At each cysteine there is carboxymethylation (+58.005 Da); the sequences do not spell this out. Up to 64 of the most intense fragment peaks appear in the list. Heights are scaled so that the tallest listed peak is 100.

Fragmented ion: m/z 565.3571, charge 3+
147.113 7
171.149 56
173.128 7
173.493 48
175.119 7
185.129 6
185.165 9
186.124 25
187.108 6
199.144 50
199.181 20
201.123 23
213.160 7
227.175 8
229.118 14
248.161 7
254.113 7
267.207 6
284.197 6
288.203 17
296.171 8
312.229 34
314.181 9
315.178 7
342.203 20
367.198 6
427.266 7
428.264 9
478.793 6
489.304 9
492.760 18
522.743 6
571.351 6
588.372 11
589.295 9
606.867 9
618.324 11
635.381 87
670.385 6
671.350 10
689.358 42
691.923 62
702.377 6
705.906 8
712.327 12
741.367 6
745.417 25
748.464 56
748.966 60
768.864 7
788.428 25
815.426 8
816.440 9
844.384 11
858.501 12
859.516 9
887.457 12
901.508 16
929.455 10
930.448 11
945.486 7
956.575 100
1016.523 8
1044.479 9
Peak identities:
- 147.113: y1 +K
- 248.161: y2 +T
- 489.304: y4 +LQ
- 588.372: y5 +V
- 956.575: y9
- 478.793: y9 2+
- 571.351: y11 2+ +GK
- 606.867: y12 2+ +A
- 635.381: y13 2+ +G
- 691.923: y14 2+ +I
- 748.464: y15 2+ +I
- 199.144: b2 +VV
- 312.229: b3 +I
- 171.149: a2
- 173.128: int(TV-CO)
- 185.165: int(VI-CO)
- 186.124: int(GK)
- 199.181: int(II-CO)
- 201.123: int(TV)
- 213.160: int(VI)
- 227.175: int(II)
- 284.197: int(IIG)
- 314.181: int(GAGK)
- 748.966: y15 2+ 13C
Interpretation: VVIIGAGKPATVVLQTK
Chance of being right: 99%
Also possible: none found
PTMs: none; Calculated mass: 1693.0502 Da; Explained intensity: 58%; Bonds covered: 10 of 16

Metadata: Source species: Sus scrofa. Conditions of this sample: material: vocal fold; treatment: decellularized. Digestion was done with trypsin. MS instrument: Orbitrap Fusion.